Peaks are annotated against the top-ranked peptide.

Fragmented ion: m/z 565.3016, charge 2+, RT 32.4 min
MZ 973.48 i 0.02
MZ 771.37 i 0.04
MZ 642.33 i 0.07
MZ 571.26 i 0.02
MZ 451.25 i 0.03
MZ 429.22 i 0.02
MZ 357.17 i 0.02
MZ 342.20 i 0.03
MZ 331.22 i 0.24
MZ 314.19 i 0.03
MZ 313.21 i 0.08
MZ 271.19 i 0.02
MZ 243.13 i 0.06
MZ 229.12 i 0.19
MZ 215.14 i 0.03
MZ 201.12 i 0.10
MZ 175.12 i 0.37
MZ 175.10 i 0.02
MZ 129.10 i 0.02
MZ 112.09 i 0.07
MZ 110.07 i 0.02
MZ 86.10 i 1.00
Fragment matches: 86.10 imm L/I | 175.12 y1 | 331.22 y2 | 229.12 b2 | 201.12 a2 | 313.21 y2-H2O | 112.09 imm R-NH3 | 642.33 y5-NH3 | 243.13 internal IE | 771.37 y6-NH3 | 314.19 y2-NH3 | 215.14 internal IE-CO | 342.20 b3 | 451.25 y7(2+) | 429.22 y3-NH3
Peptide: IDIENVDRR
How sure: 98%
Calculated mass: 1128.5887 Da
Precursor error: -0.1 ppm
Share of listed intensity explained: 94%
Backbone bonds with an ion: 4 of 8
Observed mass: 1128.589 Da
Residues whose order the peaks leave open: I1-D2, E4-D7

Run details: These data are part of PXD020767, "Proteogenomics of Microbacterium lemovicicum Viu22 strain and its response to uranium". Sample source (organism): Microbacterium sp. LEw-1055. Experimental condition: strain: Viu22. Proteolysis: trypsin. Recorded on Q Exactive HF.